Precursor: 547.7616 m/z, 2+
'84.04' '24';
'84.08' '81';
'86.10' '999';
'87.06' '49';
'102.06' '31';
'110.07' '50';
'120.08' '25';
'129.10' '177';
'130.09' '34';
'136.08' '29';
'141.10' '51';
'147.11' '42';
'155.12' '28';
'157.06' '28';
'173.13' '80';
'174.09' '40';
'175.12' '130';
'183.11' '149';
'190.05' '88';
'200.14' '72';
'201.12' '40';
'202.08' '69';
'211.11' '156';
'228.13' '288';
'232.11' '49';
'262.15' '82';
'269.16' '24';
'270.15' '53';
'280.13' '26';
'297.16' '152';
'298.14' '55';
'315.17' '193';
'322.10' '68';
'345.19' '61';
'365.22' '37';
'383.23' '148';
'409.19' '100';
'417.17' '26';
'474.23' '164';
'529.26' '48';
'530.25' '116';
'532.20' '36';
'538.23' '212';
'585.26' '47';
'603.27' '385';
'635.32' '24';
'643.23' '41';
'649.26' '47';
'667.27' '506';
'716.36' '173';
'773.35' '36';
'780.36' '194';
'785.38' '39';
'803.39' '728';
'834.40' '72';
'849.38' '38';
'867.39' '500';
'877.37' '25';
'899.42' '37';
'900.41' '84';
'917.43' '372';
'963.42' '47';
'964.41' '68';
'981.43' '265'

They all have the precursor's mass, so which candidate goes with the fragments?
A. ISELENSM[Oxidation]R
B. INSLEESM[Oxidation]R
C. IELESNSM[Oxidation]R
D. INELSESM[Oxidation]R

Best fit: B
Looking at matched b and y ions, we get 5 for A, 9 for B, 4 for C and 7 for D.

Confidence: 99%
Annotation: 84.04 imm E-H2O, 86.10 imm L/I, 87.06 imm N, 102.06 imm E, 173.13 int. SL-CO, 174.09 int. NS-CO, 175.12 y1, 183.11 int. SL-H2O, 200.14 a2, 201.12 int. SL, 202.08 int. NS, 211.11 b2-NH3, 228.13 b2, 297.16 b3-H2O, 298.14 b3-NH3, 315.17 b3, 345.19 y3-CH4SO, 409.19 y3, 474.23 y4-CH4SO, 538.23 y4, 603.27 y5-CH4SO, 649.26 y5-H2O, 667.27 y5, 716.36 y6-CH4SO, 780.36 y6, 803.39 y7-CH4SO, 849.38 y7-H2O, 867.39 y7, 917.43 y8-CH4SO, 963.42 y8-H2O, 964.41 y8-NH3, 981.43 y8